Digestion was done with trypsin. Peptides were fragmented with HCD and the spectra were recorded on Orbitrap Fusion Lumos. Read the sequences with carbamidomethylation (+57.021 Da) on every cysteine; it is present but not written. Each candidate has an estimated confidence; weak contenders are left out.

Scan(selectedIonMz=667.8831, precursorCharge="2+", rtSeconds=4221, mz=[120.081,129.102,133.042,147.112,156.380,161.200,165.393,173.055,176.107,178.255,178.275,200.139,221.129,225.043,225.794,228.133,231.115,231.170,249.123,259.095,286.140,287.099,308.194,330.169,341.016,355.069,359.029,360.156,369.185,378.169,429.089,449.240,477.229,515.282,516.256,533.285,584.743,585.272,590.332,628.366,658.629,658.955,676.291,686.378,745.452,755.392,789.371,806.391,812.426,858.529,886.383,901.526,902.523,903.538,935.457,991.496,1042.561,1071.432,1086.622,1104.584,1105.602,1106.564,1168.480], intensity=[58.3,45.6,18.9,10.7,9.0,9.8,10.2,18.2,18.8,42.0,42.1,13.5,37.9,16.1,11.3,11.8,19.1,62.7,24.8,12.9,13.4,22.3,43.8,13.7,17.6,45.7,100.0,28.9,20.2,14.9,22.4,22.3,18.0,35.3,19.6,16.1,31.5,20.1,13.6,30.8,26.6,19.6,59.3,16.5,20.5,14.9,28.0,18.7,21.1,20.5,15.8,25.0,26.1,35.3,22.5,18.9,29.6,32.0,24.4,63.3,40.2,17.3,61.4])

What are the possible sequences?
1) FTEVLKTN(+0.98)GLLV [probable]

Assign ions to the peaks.
231.17 -> y(2) | 745.45 -> y(7) | 858.53 -> y(8) | 1086.62 -> y(10) | 249.12 -> b(2) | 378.17 -> b(3) | 477.23 -> b(4) | 991.50 -> b(9) | 1104.58 -> b(10) | 231.12 -> b(2)-H2O | 360.16 -> b(3)-H2O | 221.13 -> a(2) | 449.24 -> a(4) | 286.14 -> int. N(+0.98)GL | 120.08 -> Imm-F

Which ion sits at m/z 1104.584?
Peak at m/z 1104.584, assigned b(10): the first 10 residues (FTEVLKTNGL), charge 1+.

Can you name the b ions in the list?
b2, b3, b4, b9 and b10.

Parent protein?
Large ribosomal subunit protein uL13 (Rpl13a, P19253), residues 192 to 203; the same sequence is also encoded elsewhere (other genes: 1).